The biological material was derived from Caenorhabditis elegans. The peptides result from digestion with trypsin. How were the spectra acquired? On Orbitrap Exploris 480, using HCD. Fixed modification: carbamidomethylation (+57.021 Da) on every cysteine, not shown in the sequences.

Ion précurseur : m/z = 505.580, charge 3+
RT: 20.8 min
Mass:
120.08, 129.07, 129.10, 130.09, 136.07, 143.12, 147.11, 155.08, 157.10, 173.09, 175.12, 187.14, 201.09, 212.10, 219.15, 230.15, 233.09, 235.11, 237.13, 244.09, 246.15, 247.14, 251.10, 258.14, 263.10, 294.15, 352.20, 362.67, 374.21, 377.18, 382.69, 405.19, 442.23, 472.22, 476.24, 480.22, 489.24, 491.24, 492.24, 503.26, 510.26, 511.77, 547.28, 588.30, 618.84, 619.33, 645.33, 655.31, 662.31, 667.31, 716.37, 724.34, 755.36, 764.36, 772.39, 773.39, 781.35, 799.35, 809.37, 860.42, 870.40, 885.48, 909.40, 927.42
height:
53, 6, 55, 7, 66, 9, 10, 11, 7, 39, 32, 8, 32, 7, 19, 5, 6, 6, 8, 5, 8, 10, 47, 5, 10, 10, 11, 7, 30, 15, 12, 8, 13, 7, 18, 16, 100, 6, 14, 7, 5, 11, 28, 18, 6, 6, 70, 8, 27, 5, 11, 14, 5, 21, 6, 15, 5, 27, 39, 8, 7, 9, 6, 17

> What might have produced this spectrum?
KTDFYSGAGVDQAR
Confidence in the match: 99%
Not ruled out: nothing close

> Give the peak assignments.
489.24 y4
645.33 y6
136.07 immonium Y
129.10 GV-CO internal
120.08 immonium F
251.10 YS internal
173.09 b3(2+)
175.12 y1
374.21 y3
799.35 b7
588.30 y5
927.42 b9
773.39 y8
492.24 b4
716.37 y7
263.10 DF internal
246.15 y2
860.42 y9
655.31 b5
870.40 b8
362.67 b6-H2O(2+)
157.10 GV internal
472.22 y4-NH3
233.09 YS-H2O internal
235.11 DF-CO internal
909.40 b9-H2O
129.07 GA internal
781.35 b7-H2O
230.15 b2
244.09 DQ internal